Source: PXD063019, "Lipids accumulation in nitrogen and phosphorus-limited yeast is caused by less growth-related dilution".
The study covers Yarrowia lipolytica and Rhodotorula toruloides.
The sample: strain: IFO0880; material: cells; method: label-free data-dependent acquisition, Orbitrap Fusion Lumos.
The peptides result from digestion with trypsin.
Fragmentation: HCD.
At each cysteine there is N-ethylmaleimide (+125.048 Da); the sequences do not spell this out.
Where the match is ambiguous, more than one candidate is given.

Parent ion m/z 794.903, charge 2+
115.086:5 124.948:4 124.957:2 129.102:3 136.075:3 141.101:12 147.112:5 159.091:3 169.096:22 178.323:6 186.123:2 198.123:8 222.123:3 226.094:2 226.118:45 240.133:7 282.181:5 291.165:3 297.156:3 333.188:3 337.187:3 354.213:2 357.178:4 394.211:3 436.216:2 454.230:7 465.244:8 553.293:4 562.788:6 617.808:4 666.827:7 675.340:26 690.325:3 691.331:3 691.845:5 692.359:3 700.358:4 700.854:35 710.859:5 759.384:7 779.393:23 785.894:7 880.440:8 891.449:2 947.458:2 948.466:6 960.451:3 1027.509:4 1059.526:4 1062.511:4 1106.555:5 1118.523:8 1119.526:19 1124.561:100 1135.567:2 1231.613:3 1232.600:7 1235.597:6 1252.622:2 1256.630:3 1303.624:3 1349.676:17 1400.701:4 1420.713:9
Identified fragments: y1 = 147.112; y3 = 291.165; y4 = 454.230; y5 = 553.293; y7 = 779.393; y8 = 880.440; y9 = 1027.509; y10 = 1124.561; y10++ = 562.788; y11 = 1252.622; y12 = 1349.676; y12++ = 675.340; y13 = 1420.713; y13++ = 710.859; y14++ = 759.384; b2 = 169.096; b3 = 240.133; b4 = 337.187; b5 = 465.244; b11 = 1135.567; y1-H2O = 129.102; y4-H2O = 436.216; y10-H2O = 1106.555; y11-NH3 = 1235.597; y11-H2O++ = 617.808; y12-NH3++ = 666.827; b3-H2O = 222.123; a2 = 141.101; precursor-H2O++ = 785.894; internal PQ-CO = 198.123; internal PQ = 226.118; internal APQ = 297.156; internal PAPQ = 394.211; immonium Y = 136.075
Sequence: APAPQPFTPEVYGSK (99%)
Chemical formula: C74H109N17O22; Share of listed intensity explained: 70%; Measured neutral mass: 1587.791 Da; Order not shown by the fragments: P9-E10, G13-S14
Another precursor seems to contribute: STPALGNGSLGNDAWK/2 at m/z 794.39, with b4 = 357.178; y9 = 947.458; y11 = 1118.523; y12 = 1231.613